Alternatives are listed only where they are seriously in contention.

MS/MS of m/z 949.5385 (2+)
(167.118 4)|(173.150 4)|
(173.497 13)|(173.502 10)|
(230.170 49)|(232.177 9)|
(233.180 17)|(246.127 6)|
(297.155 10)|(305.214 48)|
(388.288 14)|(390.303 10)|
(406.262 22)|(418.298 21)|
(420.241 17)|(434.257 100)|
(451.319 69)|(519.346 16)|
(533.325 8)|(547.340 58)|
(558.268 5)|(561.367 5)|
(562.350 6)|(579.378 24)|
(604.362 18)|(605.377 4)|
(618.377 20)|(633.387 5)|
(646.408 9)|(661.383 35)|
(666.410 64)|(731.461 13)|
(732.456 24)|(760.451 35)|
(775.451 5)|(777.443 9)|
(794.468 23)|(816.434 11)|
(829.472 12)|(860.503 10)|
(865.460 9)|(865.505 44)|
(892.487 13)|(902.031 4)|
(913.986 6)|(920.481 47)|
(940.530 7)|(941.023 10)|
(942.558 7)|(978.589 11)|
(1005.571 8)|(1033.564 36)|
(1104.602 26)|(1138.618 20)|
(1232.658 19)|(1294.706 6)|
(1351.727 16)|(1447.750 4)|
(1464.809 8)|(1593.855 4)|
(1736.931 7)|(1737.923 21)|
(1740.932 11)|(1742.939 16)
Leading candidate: [TMTpro]-EIGGVC[Carbamidomethyl]IAQSQK[TMTpro]
Reliability: confident
Alternatives: -
Elemental formula: C69[13C]14H142N18[15N]4O25S; Theoretical neutral mass: 1897.0588 Da; Measured neutral mass: 1897.062 Da
Explained peaks: 305.214: intact tag | 406.262: a1 | 434.257: b1 | 451.319: y1 | 519.346: a2 | 547.340: b2 | 561.367: y2-H2O | 562.350: y2-NH3 | 579.378: y2 | 604.362: b3 | 633.387: a4 | 661.383: b4 | 666.410: y3 | 732.456: a5 | 760.451: b5 | 777.443: y4-NH3 | 794.468: y4 | 865.505: y5 | 892.487: a6 | 920.481: b6 | 940.530: precursor-H2O^2+ | 941.023: precursor-NH3^2+ | 978.589: y6 | 1005.571: a7 | 1033.564: b7 | 1104.602: b8 | 1138.618: y7 | 1232.658: b9 | 1294.706: y9 | 1351.727: y10 | 1447.750: b11 | 1464.809: y11

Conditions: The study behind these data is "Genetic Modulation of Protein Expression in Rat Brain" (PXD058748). The sample was prepared from Rattus norvegicus. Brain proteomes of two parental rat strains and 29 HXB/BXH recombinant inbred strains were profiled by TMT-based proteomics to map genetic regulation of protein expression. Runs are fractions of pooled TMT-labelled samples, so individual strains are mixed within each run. Sample conditions: material: whole brain. The sample was digested using trypsin. Peptides were fragmented with HCD and the spectra were recorded on Orbitrap Fusion.